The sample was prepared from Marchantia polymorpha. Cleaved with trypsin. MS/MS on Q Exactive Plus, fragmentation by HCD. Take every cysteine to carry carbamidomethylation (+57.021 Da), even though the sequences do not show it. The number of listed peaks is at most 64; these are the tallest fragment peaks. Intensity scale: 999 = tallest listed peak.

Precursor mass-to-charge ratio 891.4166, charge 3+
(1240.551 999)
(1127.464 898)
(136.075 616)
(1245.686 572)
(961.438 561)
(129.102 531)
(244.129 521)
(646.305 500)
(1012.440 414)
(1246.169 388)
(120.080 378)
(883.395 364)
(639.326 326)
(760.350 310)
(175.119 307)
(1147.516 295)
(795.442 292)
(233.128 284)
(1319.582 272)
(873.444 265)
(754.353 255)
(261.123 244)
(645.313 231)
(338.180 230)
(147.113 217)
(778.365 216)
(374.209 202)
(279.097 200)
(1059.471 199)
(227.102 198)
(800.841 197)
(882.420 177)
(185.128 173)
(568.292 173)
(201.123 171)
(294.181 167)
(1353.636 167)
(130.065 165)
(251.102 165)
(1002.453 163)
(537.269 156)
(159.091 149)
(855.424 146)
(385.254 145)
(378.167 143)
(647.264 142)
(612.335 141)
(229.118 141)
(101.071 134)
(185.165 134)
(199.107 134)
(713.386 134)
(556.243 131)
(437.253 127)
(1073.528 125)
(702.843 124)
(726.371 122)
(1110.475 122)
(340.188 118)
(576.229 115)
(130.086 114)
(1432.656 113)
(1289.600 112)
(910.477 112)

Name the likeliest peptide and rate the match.
ASDKPLTECGPYILDEEDAMVYR, probability 99%

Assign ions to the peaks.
{"imm. Y": 136.08, "y1": 175.12, "y2": 338.18, "internal-PYI": 374.21, "y3": 437.25, "y4": 568.29, "b6": 612.34, "y5": 639.33, "b7": 713.39, "y6": 754.35, "y7": 883.40, "b9": 1002.45, "y8": 1012.44, "b10": 1059.47, "y9": 1127.46, "y10": 1240.55, "b12": 1319.58, "y11": 1353.64, "b13": 1432.66}

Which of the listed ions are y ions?
y1, y2, y3, y4, y5, y6, y7, y8, y9, y10 and y11.